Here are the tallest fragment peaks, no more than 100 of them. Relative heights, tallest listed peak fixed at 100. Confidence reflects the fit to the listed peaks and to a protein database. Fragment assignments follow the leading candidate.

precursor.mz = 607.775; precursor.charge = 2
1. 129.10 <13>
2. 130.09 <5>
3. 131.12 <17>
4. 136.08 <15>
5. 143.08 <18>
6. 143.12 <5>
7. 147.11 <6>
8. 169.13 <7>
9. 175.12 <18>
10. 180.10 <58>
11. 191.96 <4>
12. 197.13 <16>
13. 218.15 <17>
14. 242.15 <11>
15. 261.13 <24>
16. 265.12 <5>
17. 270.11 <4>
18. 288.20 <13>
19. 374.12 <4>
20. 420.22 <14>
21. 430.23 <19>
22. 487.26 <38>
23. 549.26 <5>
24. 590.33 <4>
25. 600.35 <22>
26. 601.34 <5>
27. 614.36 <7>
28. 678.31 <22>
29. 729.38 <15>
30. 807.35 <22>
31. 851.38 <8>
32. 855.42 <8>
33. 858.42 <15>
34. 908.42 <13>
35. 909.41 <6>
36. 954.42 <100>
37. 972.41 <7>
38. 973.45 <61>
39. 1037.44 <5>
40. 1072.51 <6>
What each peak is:
y1 +R: 175.12
y4 +GTS: 420.22
y5 +E: 549.26
y6 +E: 678.31
y7 +E: 807.35
y8 +F: 954.42
b2 +IM[Oxidation]: 261.13
b2-64: 197.13
Candidates, best first:
* IM[Oxidation]FEEEGTSR, 0.99
Elemental formula: C50H79N13O20S | Backbone bonds with an ion: 6 of 9 | Residues the ladder does not order: I1-M2, G7-S9

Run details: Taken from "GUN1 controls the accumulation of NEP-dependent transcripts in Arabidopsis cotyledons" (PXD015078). This one is from Arabidopsis thaliana. Conditions of this sample: strain: Col-0; genotype: wild type; material: seedlings (cotyledons); treatment: lincomycin; time: 6 days after sowing; extract: soluble protein fraction. Digestion: trypsin. What were the spectra measured on? Q Exactive.